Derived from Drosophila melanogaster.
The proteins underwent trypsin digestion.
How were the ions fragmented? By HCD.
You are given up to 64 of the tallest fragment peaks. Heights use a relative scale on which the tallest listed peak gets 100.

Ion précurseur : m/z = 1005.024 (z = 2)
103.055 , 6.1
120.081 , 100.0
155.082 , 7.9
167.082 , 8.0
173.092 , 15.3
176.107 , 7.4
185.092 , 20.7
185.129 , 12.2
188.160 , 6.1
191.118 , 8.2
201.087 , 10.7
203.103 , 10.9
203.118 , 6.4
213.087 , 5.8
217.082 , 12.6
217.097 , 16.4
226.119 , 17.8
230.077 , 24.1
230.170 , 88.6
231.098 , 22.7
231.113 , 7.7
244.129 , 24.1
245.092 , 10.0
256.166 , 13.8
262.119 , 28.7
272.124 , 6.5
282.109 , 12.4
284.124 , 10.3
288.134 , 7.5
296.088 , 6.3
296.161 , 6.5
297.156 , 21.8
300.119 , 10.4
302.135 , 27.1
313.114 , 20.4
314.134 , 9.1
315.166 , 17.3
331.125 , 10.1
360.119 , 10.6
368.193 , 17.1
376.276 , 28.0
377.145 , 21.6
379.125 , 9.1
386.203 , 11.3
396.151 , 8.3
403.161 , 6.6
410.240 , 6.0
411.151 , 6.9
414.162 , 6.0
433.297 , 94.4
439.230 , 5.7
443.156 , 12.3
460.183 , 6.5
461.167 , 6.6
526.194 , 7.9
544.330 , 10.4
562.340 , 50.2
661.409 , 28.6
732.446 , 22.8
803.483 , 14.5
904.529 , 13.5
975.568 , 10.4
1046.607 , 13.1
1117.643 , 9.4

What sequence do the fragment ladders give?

Precursor record: m/z 1005.024 | charge 2+ | neutral mass 2008.033 Da.

y series, C-terminal residue first, counted from water plus a proton (19.018):
y1 376.276: +357.258 = K(+229.16)
y2 433.297: +57.021 = G
y3 562.340: +129.043 = E
y4 661.409: +99.069 = V
y5 732.446: +71.037 = A
y6 803.483: +71.037 = A
y7 904.529: +101.046 = T
y8 975.568: +71.039 = A
y9 1046.607: +71.039 = A
y10 1117.643: +71.036 = A
Final y -> MH+: 891.40 = an open gap

The b-ion series, read from the N-terminus, with a start of 1.007 (one proton):
b2 262.119: +261.112 = a gap, perhaps F + N
b3 377.145: +115.026 = D

Joining the ladders at b 377.145 and y 1117.643: 515.26 = an open gap

That gives {261.112}D{515.26}AAATAAVEGK(+229.16); these steps do not settle the rest.

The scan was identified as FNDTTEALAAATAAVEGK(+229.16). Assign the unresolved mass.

- FN: calculated 261.111, observed 261.112
- TTEAL: calculated 515.259, observed 515.26
Calculated mass 2008.032 Da; observed 2008.033 Da.

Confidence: 0.99
Fragment assignments: 120.08: immonium F, 155.08: int. AT-H2O, 173.09: int. AT, 185.09: int. TT-H2O, 185.13: int. AL, 201.09: int. EA, 203.10: int. TT, 213.09: int. TE-H2O, 217.08: int. DT, 226.12: int. AAT-H2O, 230.08: int. ND, 230.17: intact tag, 231.10: int. TE, 244.13: int. AAT, 245.09: b2-NH3, 256.17: int. ALA, 262.12: b2, 284.12: int. TEA-H2O, 302.14: int. TEA, 313.11: int. NDT-H2O, 315.17: int. AAAT, 331.13: int. NDT, 360.12: b3-NH3, 376.28: y1, 377.15: b3, 433.30: y2, 460.18: b4-H2O, 461.17: b4-NH3, 544.33: y3-H2O, 562.34: y3, 661.41: y4, 732.45: y5, 803.48: y6, 904.53: y7, 975.57: y8, 1046.61: y9, 1117.64: y10